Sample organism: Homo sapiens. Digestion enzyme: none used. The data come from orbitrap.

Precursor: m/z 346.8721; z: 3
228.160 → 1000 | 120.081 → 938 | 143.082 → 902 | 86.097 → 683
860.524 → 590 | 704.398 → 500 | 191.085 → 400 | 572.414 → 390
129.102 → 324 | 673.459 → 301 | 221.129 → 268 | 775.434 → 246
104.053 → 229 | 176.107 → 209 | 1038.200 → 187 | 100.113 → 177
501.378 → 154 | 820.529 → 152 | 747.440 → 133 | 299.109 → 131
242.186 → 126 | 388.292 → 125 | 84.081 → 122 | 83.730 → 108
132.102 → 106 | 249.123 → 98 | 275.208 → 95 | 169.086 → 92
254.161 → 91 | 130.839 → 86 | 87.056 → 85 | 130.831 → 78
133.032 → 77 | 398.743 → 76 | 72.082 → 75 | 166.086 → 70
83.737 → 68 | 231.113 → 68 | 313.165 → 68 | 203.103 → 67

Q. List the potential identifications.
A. SMFTAILKK
Reliability: 99%
Alternative assignments: none

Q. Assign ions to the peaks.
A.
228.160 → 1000 none | 120.081 → 938 imm(F) | 143.082 → 902 none | 86.097 → 683 imm(L/I)
860.524 → 590 none | 704.398 → 500 none | 191.085 → 400 a2 | 572.414 → 390 y5
129.102 → 324 y1-H2O | 673.459 → 301 y6 | 221.129 → 268 none | 775.434 → 246 none
104.053 → 229 imm(M) | 176.107 → 209 none | 1038.200 → 187 none | 100.113 → 177 none
501.378 → 154 y4 | 820.529 → 152 y7 | 747.440 → 133 none | 299.109 → 131 none
242.186 → 126 none | 388.292 → 125 y3 | 84.081 → 122 imm(K-NH3) | 83.730 → 108 none
132.102 → 106 none | 249.123 → 98 none | 275.208 → 95 y2 | 169.086 → 92 none
254.161 → 91 none | 130.839 → 86 none | 87.056 → 85 none | 130.831 → 78 none
133.032 → 77 none | 398.743 → 76 none | 72.082 → 75 none | 166.086 → 70 none
83.737 → 68 none | 231.113 → 68 none | 313.165 → 68 none | 203.103 → 67 none

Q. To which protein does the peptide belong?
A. Lipopolysaccharide-responsive and beige-like anchor protein (LRBA, P50851), residues 112 to 120.

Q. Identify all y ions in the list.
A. y2, y3, y4, y5, y6 and y7.

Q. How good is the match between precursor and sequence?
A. Taking 346.8721 as the calculated m/z, the error equals +0.1 ppm.